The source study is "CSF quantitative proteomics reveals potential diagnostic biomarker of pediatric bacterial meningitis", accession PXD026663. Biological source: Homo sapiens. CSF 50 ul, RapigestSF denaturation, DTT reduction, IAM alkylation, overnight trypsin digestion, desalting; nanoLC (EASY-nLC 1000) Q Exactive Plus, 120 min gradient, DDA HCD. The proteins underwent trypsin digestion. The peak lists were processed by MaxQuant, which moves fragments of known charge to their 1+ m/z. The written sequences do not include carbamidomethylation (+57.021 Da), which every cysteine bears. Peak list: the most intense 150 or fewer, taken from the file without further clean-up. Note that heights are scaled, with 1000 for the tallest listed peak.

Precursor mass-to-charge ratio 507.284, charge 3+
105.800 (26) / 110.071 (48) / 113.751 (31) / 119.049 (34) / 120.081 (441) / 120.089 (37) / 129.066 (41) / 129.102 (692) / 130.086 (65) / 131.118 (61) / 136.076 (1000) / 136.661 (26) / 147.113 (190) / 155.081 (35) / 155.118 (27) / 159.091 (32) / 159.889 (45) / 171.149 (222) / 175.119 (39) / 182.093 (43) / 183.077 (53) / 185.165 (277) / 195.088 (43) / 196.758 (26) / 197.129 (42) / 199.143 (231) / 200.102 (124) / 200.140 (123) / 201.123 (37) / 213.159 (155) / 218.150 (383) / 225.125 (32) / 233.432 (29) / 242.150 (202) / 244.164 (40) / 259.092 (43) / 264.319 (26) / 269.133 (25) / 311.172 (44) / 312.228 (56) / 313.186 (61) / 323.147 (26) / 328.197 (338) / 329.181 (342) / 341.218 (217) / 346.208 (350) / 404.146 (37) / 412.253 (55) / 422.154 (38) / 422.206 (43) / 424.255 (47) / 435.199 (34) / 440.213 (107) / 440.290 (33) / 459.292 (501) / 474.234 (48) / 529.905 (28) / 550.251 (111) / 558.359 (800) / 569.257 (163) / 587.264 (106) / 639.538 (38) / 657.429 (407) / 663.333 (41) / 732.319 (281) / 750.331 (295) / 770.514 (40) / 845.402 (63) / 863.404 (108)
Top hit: EAKEEYLVVIQAK (near certain, 99%)
Modified residues: none
Chemical formula: C69H114N16O22
Theoretical neutral mass: 1518.8294 Da
Bonds covered: 9 of 12
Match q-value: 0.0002
From protein: Cadherin-8 (CDH8, P55286)
Position in protein: 235-247
Organism: Homo sapiens
Neutral mass: 1518.830 Da
Order not fixed by the main ion series: E1-K3
Explained peaks: y1-18 129.102 | y1-17 130.086 | immonium Y 136.076 | y1 147.113 | int. VV-28 171.149 | b2-18 183.077 | int. LV-28 185.165 | int. VV 199.143 | int. QA 200.102 | y2-18 200.140 | y2-17 201.123 | int. LV 213.159 | y2 218.150 | int. IQ 242.150 | int. EE 259.092 | b3-18 311.172 | int. LVV 312.228 | int. IQA 313.186 | y3-18 328.197 | b3 329.181 | int. VIQ 341.218 | y3 346.208 | int. EEY-18 404.146 | int. VIQA 412.253 | int. EEY 422.154 | b4-18 440.213 | y4 459.292 | int. KEEY 550.251 | y5 558.359 | b5-18 569.257 | b5 587.264 | y6 657.429 | b6-18 732.319 | b6 750.331 | y7 770.514 | b7-18 845.402